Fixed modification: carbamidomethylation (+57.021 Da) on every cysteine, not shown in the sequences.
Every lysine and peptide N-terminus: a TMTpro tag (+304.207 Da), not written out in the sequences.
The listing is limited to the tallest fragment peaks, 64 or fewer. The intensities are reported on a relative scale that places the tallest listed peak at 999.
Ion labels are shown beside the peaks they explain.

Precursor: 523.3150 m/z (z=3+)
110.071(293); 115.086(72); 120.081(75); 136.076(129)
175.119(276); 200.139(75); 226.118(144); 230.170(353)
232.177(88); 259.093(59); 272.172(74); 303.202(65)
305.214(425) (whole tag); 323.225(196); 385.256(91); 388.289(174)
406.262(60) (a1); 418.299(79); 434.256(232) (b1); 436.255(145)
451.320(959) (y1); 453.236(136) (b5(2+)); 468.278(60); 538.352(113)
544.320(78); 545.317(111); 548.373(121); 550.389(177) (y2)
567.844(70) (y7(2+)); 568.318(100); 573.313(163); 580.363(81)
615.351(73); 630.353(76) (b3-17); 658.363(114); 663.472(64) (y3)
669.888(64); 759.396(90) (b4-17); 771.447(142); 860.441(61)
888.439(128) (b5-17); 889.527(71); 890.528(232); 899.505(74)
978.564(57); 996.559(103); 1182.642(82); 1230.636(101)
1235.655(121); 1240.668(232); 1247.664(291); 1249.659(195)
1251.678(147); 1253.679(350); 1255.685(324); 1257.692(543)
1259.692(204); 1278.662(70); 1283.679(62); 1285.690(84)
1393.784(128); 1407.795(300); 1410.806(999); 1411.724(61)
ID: EGREEIVK
Assignment confidence: 99%
Molecular formula: C56[13C]14H120N14[15N]4O21; Explained intensity: 22%; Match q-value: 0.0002; From protein: Acetoacetyl-CoA synthetase (Aacs, Q9D2R0); Location: 121-128; Taxon: Mus musculus; Neutral mass: 1566.923 Da
Likely also present: MHPQIIQQNR (3+, m/z 523.63): y1 175.119, b2 573.313, y5 658.363, y6 771.447, y7 899.505, y8 996.559

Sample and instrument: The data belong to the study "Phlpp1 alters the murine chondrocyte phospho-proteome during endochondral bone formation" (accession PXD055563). This one is from Mus musculus. Sample details: material: chondrocytes; extract: total protein (unenriched); fraction: 07. Protein cleavage by trypsin. The mass spectrometer was Orbitrap Fusion Lumos.